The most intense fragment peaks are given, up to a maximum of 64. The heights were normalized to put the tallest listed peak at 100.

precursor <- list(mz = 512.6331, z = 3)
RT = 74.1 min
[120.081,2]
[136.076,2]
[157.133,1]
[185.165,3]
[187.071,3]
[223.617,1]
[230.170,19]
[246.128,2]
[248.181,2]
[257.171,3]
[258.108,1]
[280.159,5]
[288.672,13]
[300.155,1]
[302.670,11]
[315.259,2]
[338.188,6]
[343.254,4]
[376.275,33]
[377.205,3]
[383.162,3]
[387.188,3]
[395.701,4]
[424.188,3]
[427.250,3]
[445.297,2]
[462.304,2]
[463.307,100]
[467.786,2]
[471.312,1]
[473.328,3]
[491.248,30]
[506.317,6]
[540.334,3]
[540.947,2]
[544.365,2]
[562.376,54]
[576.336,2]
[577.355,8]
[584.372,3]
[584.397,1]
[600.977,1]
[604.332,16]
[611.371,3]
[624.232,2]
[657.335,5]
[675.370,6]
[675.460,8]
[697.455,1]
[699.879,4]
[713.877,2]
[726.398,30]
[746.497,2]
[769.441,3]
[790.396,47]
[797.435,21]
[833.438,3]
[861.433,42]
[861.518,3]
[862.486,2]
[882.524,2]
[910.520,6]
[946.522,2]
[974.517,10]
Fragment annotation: {"int(AD)": 187.07, "cleaved tag": 230.17, "int(ADA)": 258.11, "int(LAD)": 300.16, "y1": 376.28, "b1": 377.21, "b2-CH4SO": 427.25, "y2-H2O": 445.30, "y2": 463.31, "b2": 491.25, "b3-CH4SO": 540.33, "y3-H2O": 544.37, "y3": 562.38, "a3": 576.34, "b3": 604.33, "b4-CH4SO": 611.37, "b4": 675.37, "y4": 675.46, "b5-CH4SO": 726.40, "y5": 746.50, "b5": 790.40, "b6-CH4SO": 797.44, "a6": 833.44, "b6": 861.43, "y6": 861.52, "b7-CH4SO": 910.52, "a7": 946.52, "b7": 974.52}
Ranking: {"[TMT6plex]-M[Oxidation]NLADALVSK[TMT6plex]": "99%"}
Mods: a TMT 6/10/11-plex tag on the N-terminus, oxidation on M1 and a TMT 6/10/11-plex tag on K10 | Precursor mass error: -1.3 ppm | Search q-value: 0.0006 | Protein match: cAMP-dependent protein kinase type II regulatory subunit (Pka-R2, P81900) | Protein positions: 252-261 | Observed mass: 1534.877 Da

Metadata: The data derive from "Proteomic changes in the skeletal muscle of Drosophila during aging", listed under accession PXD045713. The sample is from Drosophila melanogaster. Conditions of this sample: run type: fraction series; strain: w1118; material: thorax (skeletal muscle), male; mixed conditions: age 1 week and 8 weeks; fraction: 7. Protease used: trypsin. Precursors were fragmented using HCD; instrument: Orbitrap Fusion.